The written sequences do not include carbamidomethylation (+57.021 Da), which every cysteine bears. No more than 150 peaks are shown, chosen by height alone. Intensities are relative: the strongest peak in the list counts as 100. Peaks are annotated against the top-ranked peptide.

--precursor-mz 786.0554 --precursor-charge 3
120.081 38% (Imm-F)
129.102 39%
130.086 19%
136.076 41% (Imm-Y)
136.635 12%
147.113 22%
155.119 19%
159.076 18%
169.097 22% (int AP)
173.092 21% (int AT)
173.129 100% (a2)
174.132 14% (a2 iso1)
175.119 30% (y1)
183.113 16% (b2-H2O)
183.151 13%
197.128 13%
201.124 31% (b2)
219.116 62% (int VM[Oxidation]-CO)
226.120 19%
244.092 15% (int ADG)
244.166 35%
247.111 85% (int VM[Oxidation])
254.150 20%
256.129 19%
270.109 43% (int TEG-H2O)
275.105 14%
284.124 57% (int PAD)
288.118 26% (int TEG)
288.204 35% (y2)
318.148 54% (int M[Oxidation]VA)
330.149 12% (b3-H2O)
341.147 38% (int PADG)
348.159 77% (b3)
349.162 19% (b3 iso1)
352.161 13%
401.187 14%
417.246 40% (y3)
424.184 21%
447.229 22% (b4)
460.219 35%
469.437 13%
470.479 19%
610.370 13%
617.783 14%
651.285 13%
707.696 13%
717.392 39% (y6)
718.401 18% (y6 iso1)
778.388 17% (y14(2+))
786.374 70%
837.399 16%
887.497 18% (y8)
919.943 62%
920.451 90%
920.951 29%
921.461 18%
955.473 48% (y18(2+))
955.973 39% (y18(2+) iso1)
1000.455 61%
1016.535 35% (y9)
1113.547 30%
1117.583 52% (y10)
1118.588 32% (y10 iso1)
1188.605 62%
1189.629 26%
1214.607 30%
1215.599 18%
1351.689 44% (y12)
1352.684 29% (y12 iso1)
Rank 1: TVM[Oxidation]VAPADGFYATEGLGKDEIR
ID confidence: confident, 99%
Modified residues: oxidation on M3
Monoisotopic mass: 2355.1417 Da
Precursor mass error: +1.1 ppm
Backbone bonds with an ion: 12 of 21
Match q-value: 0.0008

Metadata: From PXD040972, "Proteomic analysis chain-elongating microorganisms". The protease here was trypsin. The spectra come from Q Exactive, and fragmentation was by HCD.